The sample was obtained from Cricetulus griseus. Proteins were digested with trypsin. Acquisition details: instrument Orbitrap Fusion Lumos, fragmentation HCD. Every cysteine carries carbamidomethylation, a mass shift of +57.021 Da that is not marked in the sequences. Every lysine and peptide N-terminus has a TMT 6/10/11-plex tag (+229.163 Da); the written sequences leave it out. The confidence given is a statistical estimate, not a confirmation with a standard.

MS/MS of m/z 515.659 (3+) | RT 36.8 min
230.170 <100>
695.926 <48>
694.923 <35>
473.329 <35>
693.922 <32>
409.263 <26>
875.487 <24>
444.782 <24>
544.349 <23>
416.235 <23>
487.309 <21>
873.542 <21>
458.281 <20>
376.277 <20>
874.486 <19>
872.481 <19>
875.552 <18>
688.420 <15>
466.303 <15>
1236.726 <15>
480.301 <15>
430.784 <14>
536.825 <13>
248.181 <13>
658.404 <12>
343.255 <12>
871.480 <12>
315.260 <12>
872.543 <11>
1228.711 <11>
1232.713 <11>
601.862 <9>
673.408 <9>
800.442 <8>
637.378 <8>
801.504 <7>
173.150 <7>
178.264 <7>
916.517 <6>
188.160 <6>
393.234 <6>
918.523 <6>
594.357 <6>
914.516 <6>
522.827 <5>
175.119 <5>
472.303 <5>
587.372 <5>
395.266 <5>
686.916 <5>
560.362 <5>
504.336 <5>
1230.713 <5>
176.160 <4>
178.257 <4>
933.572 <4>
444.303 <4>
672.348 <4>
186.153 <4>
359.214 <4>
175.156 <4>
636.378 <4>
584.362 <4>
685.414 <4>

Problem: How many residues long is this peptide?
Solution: The peptide is 8 residues long.

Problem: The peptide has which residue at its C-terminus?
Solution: K = lysine.

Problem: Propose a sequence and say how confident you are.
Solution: LDGKAEPK (prob. 0.99)

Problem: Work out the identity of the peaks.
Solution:
376.277 y1
473.329 y2
673.408 y4
544.349 y6^2
601.862 y7^2
343.255 b1
458.281 b2
472.303 b5^2
536.825 b6^2
584.362 y3-H2O
315.260 a1
487.309 a3
230.170 whole tag

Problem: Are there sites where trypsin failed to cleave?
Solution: Yes; the enzyme missed 1, after K4.